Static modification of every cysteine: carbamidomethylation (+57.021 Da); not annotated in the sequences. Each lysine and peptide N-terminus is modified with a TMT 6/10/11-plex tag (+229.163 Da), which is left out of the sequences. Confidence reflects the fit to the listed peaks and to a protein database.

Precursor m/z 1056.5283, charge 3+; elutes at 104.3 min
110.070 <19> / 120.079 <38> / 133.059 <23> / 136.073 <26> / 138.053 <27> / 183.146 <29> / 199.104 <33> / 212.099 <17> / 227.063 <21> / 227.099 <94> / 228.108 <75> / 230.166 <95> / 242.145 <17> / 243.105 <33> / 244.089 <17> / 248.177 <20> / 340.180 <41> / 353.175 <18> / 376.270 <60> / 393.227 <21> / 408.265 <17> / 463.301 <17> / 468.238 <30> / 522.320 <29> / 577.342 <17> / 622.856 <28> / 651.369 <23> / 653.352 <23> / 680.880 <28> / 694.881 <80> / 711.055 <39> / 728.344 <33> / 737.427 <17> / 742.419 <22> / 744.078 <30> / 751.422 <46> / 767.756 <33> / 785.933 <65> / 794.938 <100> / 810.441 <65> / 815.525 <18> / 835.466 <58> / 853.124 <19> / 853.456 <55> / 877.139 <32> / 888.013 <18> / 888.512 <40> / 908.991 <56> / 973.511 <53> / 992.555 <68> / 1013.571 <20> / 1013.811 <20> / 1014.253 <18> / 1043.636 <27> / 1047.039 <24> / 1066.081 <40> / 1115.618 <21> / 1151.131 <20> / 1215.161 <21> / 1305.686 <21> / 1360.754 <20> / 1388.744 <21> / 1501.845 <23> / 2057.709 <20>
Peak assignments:
- immonium F, 120.079
- y1, 133.059
- tag ion, 230.166
- y2-H2O, 243.105
- y2-NH3, 244.089
- int LPE, 340.180
- b3++, 408.265
- int PELQ, 468.238
- b5++, 522.320
- b7++, 622.856
- b8++, 651.369
- b9++, 694.881
- y6, 728.344
- b10-H2O++, 742.419
- b10++, 751.422
- b11-H2O++, 785.933
- b11++, 794.938
- b3, 815.525
- b12-H2O++, 835.466
- b13++, 908.991
- b14++, 973.511
- b5, 1043.636
- b15++, 1047.039
- a9, 1360.754
- b9, 1388.744
- b10, 1501.845
Peptide call: KLDLDNSGSLSVEEFM[Oxidation]SLPELQQN (90%)
Molecular formula: C131[13C]8H225N31[15N]2O48S
Calculated monoisotopic mass: 3166.6110 Da
Explained intensity: 46%
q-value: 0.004
Protein: Calcineurin subunit B type 1 (Ppp3r1, Q63810)
Residues: 29-52
Organism: Mus musculus
Observed mass: 3166.563 Da
Cleavage: one end was not made by the enzyme

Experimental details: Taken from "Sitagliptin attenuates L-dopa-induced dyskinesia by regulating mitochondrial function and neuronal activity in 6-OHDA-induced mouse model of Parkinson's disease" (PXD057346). Sample origin: Mus musculus. Sample details: run type: fraction series; material: striatum; mixed conditions: vehicle + L-dopa and sitagliptin + L-dopa; fraction: fraction 03. Digestion of the proteins employed trypsin. Fragmentation: HCD; instrument: Orbitrap Exploris 240.